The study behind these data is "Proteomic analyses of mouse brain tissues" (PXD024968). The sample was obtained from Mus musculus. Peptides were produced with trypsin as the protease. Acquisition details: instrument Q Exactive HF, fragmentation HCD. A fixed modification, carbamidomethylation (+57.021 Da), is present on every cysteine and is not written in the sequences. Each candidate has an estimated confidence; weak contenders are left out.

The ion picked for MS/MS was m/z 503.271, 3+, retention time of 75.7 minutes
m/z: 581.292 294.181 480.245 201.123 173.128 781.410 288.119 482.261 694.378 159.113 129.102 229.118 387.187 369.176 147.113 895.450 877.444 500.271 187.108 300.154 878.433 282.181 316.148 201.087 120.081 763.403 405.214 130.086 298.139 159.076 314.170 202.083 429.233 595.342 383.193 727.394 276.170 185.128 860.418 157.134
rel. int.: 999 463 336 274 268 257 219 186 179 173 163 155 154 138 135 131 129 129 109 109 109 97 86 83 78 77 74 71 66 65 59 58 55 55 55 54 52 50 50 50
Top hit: LSVEALNSLTGEFK (confidence 99%)
Chemical formula: C67H110N16O23 | Monoisotopic mass: 1506.7930 Da | Share of listed intensity explained: 94% | Cleavages seen: 10 of 13 | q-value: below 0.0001 | Protein: Creatine kinase M-type (Ckm, P07310) | Neutral mass: 1506.791 Da | Residues the ladder does not order: L1-S2, V3-E4, G11-E12
Peak identities: 120.081 (Imm-F); 129.102 (y1-H2O); 130.086 (y1-NH3); 147.113 (y1); 157.134 (internal-AL-CO); 159.076 (internal-TG); 159.113 (internal-SV-CO); 173.128 (a2); 185.128 (internal-AL); 187.108 (internal-SV); 201.087 (internal-EA); 201.123 (b2); 202.083 (internal-NS); 229.118 (internal-VE); 276.170 (y2-H2O); 282.181 (b3-H2O); 288.119 (internal-TGE); 294.181 (y2); 298.139 (internal-SVE-H2O); 300.154 (internal-VEA); 314.170 (internal-EAL); 316.148 (internal-SVE); 387.187 (internal-SVEA); 405.214 (y3-H2O); 429.233 (b4); 480.245 (y4); 482.261 (b5-H2O); 500.271 (b5); 581.292 (y5); 595.342 (b6-H2O); 694.378 (y6); 727.394 (b7); 763.403 (y7-H2O); 781.410 (y7); 877.444 (y8-H2O); 895.450 (y8)